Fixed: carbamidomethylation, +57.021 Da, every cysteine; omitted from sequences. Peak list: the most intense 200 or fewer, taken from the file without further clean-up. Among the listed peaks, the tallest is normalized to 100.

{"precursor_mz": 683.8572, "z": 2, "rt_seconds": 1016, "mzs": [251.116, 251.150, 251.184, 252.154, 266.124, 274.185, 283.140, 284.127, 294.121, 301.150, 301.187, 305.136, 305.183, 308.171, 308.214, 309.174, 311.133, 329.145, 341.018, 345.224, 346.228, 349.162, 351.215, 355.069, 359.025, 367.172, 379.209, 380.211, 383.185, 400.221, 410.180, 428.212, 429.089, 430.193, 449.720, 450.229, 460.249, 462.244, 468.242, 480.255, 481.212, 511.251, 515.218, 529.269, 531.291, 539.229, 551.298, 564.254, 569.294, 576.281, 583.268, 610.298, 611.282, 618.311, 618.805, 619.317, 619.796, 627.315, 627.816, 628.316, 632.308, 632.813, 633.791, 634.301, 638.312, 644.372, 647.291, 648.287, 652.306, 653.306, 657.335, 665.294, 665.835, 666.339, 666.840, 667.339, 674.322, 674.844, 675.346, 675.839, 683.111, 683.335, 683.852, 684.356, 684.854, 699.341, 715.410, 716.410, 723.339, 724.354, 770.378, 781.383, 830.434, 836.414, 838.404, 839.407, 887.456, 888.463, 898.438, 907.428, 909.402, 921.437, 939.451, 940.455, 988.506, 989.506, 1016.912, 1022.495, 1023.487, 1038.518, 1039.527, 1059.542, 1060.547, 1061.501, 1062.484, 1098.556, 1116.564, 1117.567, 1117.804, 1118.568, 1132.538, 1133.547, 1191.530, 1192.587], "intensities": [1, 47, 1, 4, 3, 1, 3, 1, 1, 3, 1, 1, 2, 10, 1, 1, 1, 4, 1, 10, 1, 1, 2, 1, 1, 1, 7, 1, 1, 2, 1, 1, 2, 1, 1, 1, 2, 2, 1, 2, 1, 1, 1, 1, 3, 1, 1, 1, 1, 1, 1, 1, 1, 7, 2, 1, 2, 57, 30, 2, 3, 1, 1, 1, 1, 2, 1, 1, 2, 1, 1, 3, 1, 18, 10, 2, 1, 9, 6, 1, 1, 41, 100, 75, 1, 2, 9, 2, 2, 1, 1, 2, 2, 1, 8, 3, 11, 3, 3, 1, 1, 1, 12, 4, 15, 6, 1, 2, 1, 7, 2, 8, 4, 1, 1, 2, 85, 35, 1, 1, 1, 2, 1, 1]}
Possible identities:
#1 IHGATGDALADAVR | 0.99
Elemental formula: C57H95N19O20
Monoisotopic mass: 1365.7001 Da
Error: -0.2 ppm
Intensity explained: 75%
Cleavages seen: 13 of 13
Taxon: Myxococcus xanthus
Assignments: b2 (251.150); b2 isotope (252.154); internal HGA (266.124); y2 (274.185); b3 (308.171); b3 isotope (309.174); y3 (345.224); y3 isotope (346.228); a4 (351.215); internal HGAT (367.172); b4 (379.209); b4 isotope (380.211); y4 (460.249); b5-H2O (462.244); b5 (480.255); y5 (531.291); y13-H2O²⁺ (618.311); y13²⁺ (627.315); y13²⁺ isotope (627.816); y13²⁺ 2nd isotope (628.316); b7-H2O (634.301); y6 (644.372); b7 (652.306); b7 isotope (653.306); precursor-H2O²⁺ (674.844); precursor-H2O²⁺ isotope (675.346); precursor²⁺ (683.852); precursor²⁺ isotope (684.356); precursor²⁺ 2nd isotope (684.854); y7 (715.410); y7 isotope (716.410); b8 (723.339); y8 (830.434); y9 (887.456); y9 isotope (888.463); y10 (988.506); y10 isotope (989.506); b11 (1022.495); y11 (1059.542); y11 isotope (1060.547); y12-H2O (1098.556); y12 (1116.564); y12 isotope (1117.567); y12 2nd isotope (1118.568); b13 (1192.587)

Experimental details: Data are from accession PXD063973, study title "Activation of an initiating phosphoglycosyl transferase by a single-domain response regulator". The sample was prepared from Myxococcus xanthus DK 1622. Sample details: strain: DK1622 background; material: cells. Protease for the digest: trypsin. Instrument and fragmentation method: Orbitrap Exploris 480, HCD.